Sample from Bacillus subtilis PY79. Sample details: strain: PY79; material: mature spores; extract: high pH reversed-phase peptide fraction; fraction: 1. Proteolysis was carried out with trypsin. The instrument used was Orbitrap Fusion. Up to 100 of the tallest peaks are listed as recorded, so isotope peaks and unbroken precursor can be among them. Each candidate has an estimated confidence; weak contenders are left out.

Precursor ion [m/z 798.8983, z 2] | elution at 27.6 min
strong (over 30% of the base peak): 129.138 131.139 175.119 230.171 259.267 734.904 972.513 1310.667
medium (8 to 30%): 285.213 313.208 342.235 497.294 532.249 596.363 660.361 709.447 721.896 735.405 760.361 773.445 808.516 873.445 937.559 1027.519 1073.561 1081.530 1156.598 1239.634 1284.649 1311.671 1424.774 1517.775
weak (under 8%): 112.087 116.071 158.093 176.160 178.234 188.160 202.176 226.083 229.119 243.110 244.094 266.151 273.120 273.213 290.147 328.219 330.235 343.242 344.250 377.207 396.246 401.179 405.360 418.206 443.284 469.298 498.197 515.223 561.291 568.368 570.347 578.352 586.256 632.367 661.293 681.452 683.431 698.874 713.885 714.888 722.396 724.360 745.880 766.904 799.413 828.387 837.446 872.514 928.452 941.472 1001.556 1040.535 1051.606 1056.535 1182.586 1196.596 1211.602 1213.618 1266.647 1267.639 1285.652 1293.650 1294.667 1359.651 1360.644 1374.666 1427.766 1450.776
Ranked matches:
1) (tmt)-M(ox)M(ox)TVIVENQDR | 99%
Formula: C62[13C]4H114N17[15N]O23S2; Theoretical neutral mass: 1595.7850 Da; Matched intensity: 34%; Backbone bonds with an ion: 10 of 10; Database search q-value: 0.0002; Protein: Calcium-transporting ATPase (yloB, O34431); Protein's organism: Bacillus subtilis; Order not fixed by the main ion series: none
Assignments: imm(R-NH3) = 112.087, tag reporter = 129.138, tag reporter = 131.139, y1-NH3 = 158.093, y1 = 175.119, cleaved tag = 230.171, y2-NH3 = 273.120, y2 = 290.147, b1 = 377.207, y3-NH3 = 401.179, y3 = 418.206, y4-NH3 = 515.223, y4 = 532.249, b3-CH4SO = 561.291, b4-CH4SO = 660.361, y5 = 661.293, b4 = 724.360, y6 = 760.361, precursor-CH4SO^2+ = 766.904, b5-CH4SO = 773.445, b5 = 837.446, b6-CH4SO = 872.514, y7 = 873.445, y8 = 972.513, b7-CH4SO = 1001.556, y9-NH3 = 1056.535, y9 = 1073.561, y10-CH4SO = 1156.598